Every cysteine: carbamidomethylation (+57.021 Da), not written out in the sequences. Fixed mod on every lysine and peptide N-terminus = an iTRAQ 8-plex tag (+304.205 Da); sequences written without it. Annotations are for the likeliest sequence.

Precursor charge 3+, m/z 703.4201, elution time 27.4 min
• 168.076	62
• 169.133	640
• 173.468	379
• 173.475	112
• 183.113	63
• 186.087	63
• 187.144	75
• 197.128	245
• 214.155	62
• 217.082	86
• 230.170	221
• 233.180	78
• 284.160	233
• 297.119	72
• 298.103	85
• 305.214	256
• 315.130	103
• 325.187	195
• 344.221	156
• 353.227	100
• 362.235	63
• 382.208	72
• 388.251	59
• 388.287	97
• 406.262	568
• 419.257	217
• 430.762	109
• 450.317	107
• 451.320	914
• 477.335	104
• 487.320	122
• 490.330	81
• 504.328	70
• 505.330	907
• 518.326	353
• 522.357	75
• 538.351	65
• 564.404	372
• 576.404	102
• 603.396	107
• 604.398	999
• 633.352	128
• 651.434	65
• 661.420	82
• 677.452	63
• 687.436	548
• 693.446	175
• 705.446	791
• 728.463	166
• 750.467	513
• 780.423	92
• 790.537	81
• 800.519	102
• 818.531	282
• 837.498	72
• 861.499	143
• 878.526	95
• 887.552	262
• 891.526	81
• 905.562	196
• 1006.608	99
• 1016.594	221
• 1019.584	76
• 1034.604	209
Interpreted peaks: b3 604.398; y1 451.320; b2 505.330; b4 705.446; internal PV-28 169.133; b1 406.262; b4-18 687.436; y4 750.467; y2 564.404; b5 818.531; b6-18 887.552; tag ion 305.214; internal PV 197.128; b7-18 1016.594; b7 1034.604; b6 905.562; internal PVQ 325.187; y3 693.446; y5-17 861.499; b2-18 487.320; y5-18^2 430.762; a2 477.335; internal QGE 315.130; a3 576.404; b5-18 800.519; a7 1006.608; y5 878.526; internal SE 217.082; a5 790.537; internal QGE-18 297.119; internal PVQG 382.208; internal QG 186.087; a4 677.452
Putative peptide: TVVTLSEPVQGELK
Chance of being right: 0.99
Theoretical neutral mass: 2107.2350 Da | Precursor mass error: +1.6 ppm | Explained intensity: 72% | Bond coverage: 12 of 13 | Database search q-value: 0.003 | Source protein: Fatty acid synthase subunit beta (FAS1, P07149) | Position in protein: 1193-1206 | Measured neutral mass: 2107.238 Da | Order not shown by the fragments: P8-V9

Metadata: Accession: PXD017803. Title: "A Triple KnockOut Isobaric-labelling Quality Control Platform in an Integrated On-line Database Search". Origin (species): Saccharomyces cerevisiae. The peptides result from digestion with trypsin. Fragmentation | HCD.